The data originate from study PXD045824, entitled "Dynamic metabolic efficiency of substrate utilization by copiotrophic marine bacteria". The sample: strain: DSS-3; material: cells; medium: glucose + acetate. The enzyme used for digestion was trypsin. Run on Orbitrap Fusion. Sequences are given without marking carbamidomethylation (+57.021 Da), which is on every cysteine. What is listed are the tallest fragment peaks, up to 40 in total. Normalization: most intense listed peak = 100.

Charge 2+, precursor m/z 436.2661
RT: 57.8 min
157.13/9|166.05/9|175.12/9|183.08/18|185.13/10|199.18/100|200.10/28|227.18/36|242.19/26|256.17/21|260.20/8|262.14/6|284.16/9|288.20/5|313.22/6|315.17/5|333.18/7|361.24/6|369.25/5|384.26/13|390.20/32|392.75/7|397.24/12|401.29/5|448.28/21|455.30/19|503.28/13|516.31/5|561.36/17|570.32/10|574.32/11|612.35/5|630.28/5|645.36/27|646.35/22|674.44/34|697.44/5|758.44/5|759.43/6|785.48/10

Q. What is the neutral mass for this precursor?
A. 870.518 Da, the result of (m/z minus 1.00728) times 2.

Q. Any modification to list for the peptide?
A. No, there is none to report.

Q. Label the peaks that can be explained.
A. y4 390.20, y5 +L 503.28, y6 +A 574.32, y7 +A 645.36, y8 +L 758.44, b2 +IL 227.18, b4 +AA 369.25, a2 199.18, internal LAA 256.17, internal ALK 313.22, internal KAD 315.17, internal AALK 384.26

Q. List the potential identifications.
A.
1. ILAALKADG (confidence 0.99)